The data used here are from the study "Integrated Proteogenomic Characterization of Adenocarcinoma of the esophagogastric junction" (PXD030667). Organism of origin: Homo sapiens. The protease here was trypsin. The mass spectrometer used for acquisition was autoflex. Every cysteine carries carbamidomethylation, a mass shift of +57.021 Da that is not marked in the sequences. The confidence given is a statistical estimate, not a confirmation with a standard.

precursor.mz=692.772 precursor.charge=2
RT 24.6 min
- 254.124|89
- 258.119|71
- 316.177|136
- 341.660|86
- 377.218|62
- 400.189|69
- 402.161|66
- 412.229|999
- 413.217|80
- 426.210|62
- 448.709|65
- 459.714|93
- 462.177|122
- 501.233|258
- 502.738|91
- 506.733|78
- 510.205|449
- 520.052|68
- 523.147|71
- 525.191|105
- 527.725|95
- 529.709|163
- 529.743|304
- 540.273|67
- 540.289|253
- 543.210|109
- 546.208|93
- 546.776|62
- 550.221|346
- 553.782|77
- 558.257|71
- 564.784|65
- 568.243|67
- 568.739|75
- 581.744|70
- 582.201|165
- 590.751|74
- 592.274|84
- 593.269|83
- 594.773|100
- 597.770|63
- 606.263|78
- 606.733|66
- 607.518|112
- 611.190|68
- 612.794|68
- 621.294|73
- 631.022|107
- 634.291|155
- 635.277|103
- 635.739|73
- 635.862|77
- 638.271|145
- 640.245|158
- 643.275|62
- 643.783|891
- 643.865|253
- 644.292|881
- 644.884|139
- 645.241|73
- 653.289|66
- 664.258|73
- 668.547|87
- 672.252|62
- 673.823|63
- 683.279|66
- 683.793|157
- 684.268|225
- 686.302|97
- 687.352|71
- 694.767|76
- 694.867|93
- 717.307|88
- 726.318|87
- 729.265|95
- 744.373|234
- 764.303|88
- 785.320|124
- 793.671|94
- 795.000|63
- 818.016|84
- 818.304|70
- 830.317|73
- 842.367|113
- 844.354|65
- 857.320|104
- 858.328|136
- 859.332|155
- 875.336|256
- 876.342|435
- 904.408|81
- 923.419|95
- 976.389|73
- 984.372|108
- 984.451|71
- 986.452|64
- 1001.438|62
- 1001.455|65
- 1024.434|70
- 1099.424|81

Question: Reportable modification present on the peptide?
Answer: Reportable modification: yes; phosphorylation on S13.

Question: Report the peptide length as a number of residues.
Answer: 14 residues.

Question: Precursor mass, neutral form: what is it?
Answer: Result 1383.529 Da; calc: (m/z − 1.00728) × 2.

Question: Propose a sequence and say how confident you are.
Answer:
  GGGGGPCGFQPAS[+79.9663]R [almost certain, 99%]

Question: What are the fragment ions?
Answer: 412.23 = y4-H3PO4, 462.18 = internal-PCGF, 501.23 = y9-H3PO4 2+, 510.21 = y4, 525.19 = b7-H2O, 529.74 = y10-H3PO4 2+, 540.29 = y5-H3PO4, 550.22 = y9 2+, 558.26 = y11-H3PO4 2+, 582.20 = b8-H2O, 635.74 = y12 2+, 638.27 = y5, 643.78 = precursor-H3PO4 2+, 664.26 = y13 2+, 684.27 = precursor-NH3 2+, 687.35 = y6-H3PO4, 729.27 = b9-H2O, 744.37 = y7-H3PO4, 785.32 = y6, 842.37 = y7, 857.32 = b10-H2O, 858.33 = b10-NH3, 875.34 = b10, 904.41 = y8-H3PO4, 984.37 = y8-H2O, 1001.46 = y9-H3PO4, 1099.42 = y9

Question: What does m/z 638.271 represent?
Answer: Identity of m/z 638.271: y5 - the last 5 residues (QPASR), charge 1+.

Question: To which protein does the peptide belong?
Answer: Transcriptional regulator protein Pur-beta (PURB, Q96QR8), residues 11 to 24.